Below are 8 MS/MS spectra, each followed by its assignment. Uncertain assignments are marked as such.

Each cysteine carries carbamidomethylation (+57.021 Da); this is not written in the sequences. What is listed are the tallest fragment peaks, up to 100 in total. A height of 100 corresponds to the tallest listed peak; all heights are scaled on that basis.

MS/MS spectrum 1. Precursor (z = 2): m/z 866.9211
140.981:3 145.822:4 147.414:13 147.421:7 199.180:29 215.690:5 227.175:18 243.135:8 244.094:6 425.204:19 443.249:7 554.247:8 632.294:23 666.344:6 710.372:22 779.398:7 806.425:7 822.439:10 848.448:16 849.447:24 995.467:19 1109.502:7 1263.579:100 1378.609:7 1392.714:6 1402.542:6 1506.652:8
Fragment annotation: 779.398 y7, 995.467 y9 +SE, 1109.502 y10 +N, 1263.579 y12 +PG, 632.294 y12^2, 1506.652 y14 +EN, 227.175 b2 +LL, 199.180 a2, 243.135 internal LE, 244.094 internal EN
Interpretation: LLENPGNSEETTSSVR, fairly confident, 90%

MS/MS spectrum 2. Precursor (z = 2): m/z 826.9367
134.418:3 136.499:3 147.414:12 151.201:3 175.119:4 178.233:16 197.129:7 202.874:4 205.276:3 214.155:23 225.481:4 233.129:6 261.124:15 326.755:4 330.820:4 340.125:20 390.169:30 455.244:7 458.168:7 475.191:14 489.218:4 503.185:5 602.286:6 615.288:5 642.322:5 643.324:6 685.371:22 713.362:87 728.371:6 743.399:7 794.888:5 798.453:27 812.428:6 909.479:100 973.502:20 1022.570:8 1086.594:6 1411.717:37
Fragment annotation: 175.119 y1 +R, 602.286 y5, 812.428 y7 +PL, 909.479 y8 +P, 455.244 y8^2, 1022.570 y9 +L, 1411.717 y12 +PYE, 214.155 a2, 390.169 internal PYE
Interpretation: QIPYELPPLPTNDR, fairly confident, 90%

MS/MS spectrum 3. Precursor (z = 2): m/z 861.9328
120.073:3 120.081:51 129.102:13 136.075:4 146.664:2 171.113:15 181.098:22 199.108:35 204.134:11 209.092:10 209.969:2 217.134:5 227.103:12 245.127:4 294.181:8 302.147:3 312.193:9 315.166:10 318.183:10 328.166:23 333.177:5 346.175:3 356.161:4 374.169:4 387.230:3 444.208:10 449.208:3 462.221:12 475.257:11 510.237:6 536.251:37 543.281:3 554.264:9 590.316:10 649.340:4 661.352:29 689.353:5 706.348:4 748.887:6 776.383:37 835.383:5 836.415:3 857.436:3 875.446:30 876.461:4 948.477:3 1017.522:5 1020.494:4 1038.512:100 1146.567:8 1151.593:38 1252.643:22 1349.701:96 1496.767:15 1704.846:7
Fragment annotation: 204.134 y2 +GK, 333.177 y3 +E, 462.221 y4 +E, 590.316 y5 +K, 661.352 y6 +A, 776.383 y7 +D, 875.446 y8 +V, 1038.512 y9 +Y, 1151.593 y10 +I, 1252.643 y11 +T, 1349.701 y12 +P, 1496.767 y13 +F, 748.887 y13^2, 227.103 b2 +EP, 374.169 b3 +F, 129.102 y1-H2O, 315.166 y3-H2O, 444.208 y4-H2O, 857.436 y8-H2O, 1020.494 y9-H2O, 209.092 b2-H2O, 356.161 b3-H2O, 554.264 b5-H2O, 199.108 a2, 346.175 a3, 217.134 internal PF-CO, 245.127 internal PF, 294.181 internal PTI-H2O, 312.193 internal PTI, 475.257 internal PTIY, 689.353 internal PTIYVD, 120.081 imm(F), 136.075 imm(Y)
Interpretation: EPFPTIYVDAKEEGK, confident, 99%

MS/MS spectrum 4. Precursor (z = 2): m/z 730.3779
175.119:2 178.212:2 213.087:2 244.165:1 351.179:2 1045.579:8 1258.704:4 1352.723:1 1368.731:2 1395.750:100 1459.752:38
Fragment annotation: 175.119 y1 +R, 1045.579 y10, 351.179 b3-CH4SO, 1459.752 precursor
Interpretation: (pyro)-QM(ox)RPGAFLVNTAR, tentative, 60%

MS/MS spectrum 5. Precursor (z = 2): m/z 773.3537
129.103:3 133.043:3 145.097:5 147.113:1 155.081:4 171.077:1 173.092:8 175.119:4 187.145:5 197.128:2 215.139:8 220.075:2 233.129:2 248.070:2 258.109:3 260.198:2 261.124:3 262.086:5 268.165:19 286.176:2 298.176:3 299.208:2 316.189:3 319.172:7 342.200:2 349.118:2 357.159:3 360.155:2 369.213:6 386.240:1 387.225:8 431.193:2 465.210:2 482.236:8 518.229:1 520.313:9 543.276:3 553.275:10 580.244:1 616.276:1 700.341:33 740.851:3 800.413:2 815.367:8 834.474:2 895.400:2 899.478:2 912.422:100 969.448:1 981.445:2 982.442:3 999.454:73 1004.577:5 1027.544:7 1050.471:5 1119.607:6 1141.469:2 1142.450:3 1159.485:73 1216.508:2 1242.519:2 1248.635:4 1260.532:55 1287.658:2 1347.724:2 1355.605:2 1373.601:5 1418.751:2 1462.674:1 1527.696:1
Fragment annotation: 175.119 y1 +R, 319.172 y3 +GS, 482.236 y4 +Y, 553.275 y5 +A, 700.341 y6 +F, 815.367 y7 +D, 912.422 y8 +P, 999.454 y9 +S, 1159.485 y10 +C, 580.244 y10^2, 1260.532 y11 +T, 173.092 b2 +AT, 286.176 b3 +L, 387.225 b4 +T, 465.210 y4-NH3, 895.400 y8-NH3, 981.445 y9-H2O, 1141.469 y10-H2O, 1142.450 y10-NH3, 1242.519 y11-H2O, 1355.605 y12-H2O, 155.081 b2-H2O, 268.165 b3-H2O, 369.213 b4-H2O, 616.276 b6-H2O, 145.097 a2, 187.145 internal TL-CO, 197.128 internal TL-H2O, 215.139 internal TL, 220.075 internal CS-CO, 248.070 internal CS, 262.086 internal TC, 298.176 internal TLT-H2O, 316.189 internal TLT, 349.118 internal TCS, 360.155 internal PDF, 431.193 internal PDFA, 133.043 imm(C(cam))
Interpretation: ATLTCSPDFAYGSR, confident, 99%

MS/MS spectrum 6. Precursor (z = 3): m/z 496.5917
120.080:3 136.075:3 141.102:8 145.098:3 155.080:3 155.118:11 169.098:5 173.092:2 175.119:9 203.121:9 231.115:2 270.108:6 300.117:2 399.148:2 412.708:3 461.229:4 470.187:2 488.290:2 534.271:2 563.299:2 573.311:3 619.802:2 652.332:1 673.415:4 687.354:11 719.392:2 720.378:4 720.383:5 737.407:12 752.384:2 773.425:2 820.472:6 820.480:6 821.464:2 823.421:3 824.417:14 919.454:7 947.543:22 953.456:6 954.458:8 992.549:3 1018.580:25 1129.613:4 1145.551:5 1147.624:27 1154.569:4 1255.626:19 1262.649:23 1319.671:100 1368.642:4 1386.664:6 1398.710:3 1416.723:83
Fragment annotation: 175.119 y1 +R, 737.407 y6, 947.543 y8 +PL, 1018.580 y9 +A, 1147.624 y10 +E, 1262.649 y11 +D, 1319.671 y12 +G, 1416.723 y13 +P, 169.098 b2 +AP, 470.187 b5 +GDE, 719.392 y6-H2O, 720.378 y6-NH3, 1129.613 y10-H2O, 1398.710 y13-H2O, 141.102 a2, 155.080 internal PG, 270.108 internal PGD, 399.148 internal PGDE
Interpretation: APGDEAPLPPRPDR, confident, 99%

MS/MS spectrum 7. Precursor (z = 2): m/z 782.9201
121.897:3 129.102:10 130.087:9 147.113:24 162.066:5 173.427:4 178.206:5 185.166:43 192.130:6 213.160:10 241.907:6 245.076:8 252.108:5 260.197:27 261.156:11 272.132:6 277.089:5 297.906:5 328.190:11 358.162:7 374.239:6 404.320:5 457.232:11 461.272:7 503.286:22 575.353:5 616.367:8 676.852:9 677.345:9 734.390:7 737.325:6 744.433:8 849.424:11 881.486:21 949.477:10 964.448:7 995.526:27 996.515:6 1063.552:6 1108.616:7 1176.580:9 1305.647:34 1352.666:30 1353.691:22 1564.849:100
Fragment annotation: 147.113 y1 +K, 260.197 y2 +L, 503.286 y4 +NE, 616.367 y5 +I, 744.433 y6 +Q, 881.486 y7 +H, 995.526 y8 +N, 1108.616 y9 +L, 1352.666 y11 +DE, 676.852 y11^2, 213.160 b2 +VI, 328.190 b3 +D, 457.232 b4 +E, 949.477 b8, 1305.647 b11 +INE, 129.102 y1-H2O, 130.087 y1-NH3, 185.166 a2, 245.076 internal DE, 252.108 internal NH, 358.162 internal IDE
Interpretation: VIDELNHQINELK, confident, 99%

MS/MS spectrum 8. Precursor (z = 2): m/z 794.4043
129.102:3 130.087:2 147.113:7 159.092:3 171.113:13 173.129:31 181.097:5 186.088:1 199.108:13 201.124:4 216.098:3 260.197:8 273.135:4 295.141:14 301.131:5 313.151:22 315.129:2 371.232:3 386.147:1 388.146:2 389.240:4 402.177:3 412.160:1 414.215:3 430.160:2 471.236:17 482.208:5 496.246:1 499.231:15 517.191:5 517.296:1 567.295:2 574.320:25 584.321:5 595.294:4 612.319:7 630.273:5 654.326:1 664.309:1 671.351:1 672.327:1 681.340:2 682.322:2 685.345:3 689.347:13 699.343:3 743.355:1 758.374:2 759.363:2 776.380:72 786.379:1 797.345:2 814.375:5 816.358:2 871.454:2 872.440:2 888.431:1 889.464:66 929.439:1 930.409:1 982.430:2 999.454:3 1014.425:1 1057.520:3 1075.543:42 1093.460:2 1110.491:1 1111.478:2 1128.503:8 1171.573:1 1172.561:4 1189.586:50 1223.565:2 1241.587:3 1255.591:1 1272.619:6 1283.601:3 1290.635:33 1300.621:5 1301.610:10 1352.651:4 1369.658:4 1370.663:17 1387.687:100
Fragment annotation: 147.113 y1 +K, 260.197 y2 +I, 389.240 y3 +E, 517.296 y4 +Q, 574.320 y5 +G, 689.347 y6 +D, 776.380 y7 +S, 889.464 y8 +L, 1075.543 y9 +W, 1189.586 y10 +N, 595.294 y10^2, 1290.635 y11 +T, 1387.687 y12 +P, 201.124 b2 +SI, 699.343 b6, 129.102 y1-H2O, 130.087 y1-NH3, 371.232 y3-H2O, 672.327 y6-NH3, 758.374 y7-H2O, 871.454 y8-H2O, 872.440 y8-NH3, 1171.573 y10-H2O, 1172.561 y10-NH3, 1272.619 y11-H2O, 1370.663 y12-NH3, 685.345 y12-H2O^2, 496.246 b5-NH3, 681.340 b6-H2O, 682.322 b6-NH3, 173.129 a2, 671.351 a6, 171.113 internal PT-CO, 181.097 internal PT-H2O, 186.088 internal GQ, 199.108 internal PT, 216.098 internal TN, 273.135 internal NW-CO, 295.141 internal PTN-H2O, 301.131 internal NW, 313.151 internal PTN, 315.129 internal GQE, 388.146 internal SDGQ, 402.177 internal TNW, 414.215 internal NWL, 430.160 internal DGQE, 499.231 internal PTNW, 612.319 internal PTNWL, 159.092 imm(W)
Interpretation: SIPTNWLSDGQEIK, confident, 99%

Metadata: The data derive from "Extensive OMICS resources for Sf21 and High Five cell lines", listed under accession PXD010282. The study covers Spodoptera frugiperda and Trichoplusia ni. Digestion: trypsin. Fragments with a clear isotope pattern were recalculated as singly charged ions.